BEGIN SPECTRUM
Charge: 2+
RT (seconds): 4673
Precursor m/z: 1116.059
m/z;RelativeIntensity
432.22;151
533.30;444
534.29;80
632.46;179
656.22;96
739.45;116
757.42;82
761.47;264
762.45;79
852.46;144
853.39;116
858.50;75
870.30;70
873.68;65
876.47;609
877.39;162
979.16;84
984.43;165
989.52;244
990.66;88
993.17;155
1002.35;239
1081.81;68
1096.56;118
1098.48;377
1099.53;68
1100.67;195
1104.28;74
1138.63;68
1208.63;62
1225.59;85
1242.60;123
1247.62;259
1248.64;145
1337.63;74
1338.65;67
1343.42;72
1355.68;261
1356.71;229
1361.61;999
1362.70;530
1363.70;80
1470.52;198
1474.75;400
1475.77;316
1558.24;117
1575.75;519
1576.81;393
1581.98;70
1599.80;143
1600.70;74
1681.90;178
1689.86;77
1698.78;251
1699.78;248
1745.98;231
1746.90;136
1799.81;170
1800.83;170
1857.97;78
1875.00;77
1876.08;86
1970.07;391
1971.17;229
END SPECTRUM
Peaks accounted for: 1361.61 [y12] | 876.47 [y8] | 1362.70 [y12 isotope] | 1575.75 [y14] | 533.30 [y5] | 1474.75 [y13] | 1576.81 [y14 isotope] | 1970.07 [b18] | 1475.77 [y13 isotope] | 761.47 [y7] | 1355.68 [b12] | 1247.62 [y11] | 1698.78 [b15] | 1699.78 [b15 isotope] | 1002.35 [y18++] | 1971.17 [b18 isotope] | 1356.71 [b12 isotope] | 632.46 [y6] | 1799.81 [b16] | 1800.83 [b16 isotope] | 984.43 [b9] | 877.39 [y8 isotope] | 993.17 [y18-H2O++] | 432.22 [y4] | 1248.64 [y11 isotope] | 852.46 [b8-H2O] | 1599.80 [b14] | 1096.56 [b10-NH3] | 739.45 [b7-H2O] | 656.22 [b6] | 1876.08 [y17 isotope] | 757.42 [b7] | 534.29 [y5 isotope] | 762.45 [y7 isotope] | 1857.97 [y17-NH3] | 1875.00 [y17] | 858.50 [y8-H2O] | 1600.70 [b14 isotope] | 1337.63 [b12-H2O]
Shortlist:
* DLQE[+14.0157]GVTLNEE[+14.0157]VDEVTGLSR - 50%
* DLQE[+14.0157]GVTLNE[+14.0157]EVDEVTGLSR - 25%
Too few site-determining ions to place the modification firmly.

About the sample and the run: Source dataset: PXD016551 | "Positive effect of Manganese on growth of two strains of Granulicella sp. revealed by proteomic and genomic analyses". The sample derives from Granulicella sp. Recorded for this sample: strain: 5B5; genome: CP046444; material: cells (cytosolic protein extract); time: day 4 of growth; medium: PSYL5 medium. Proteins were subjected to digestion with trypsin. MS instrument: LTQ Orbitrap Velos | fragmentation: CID. Expect fragment mass errors of up to 0.5 m/z.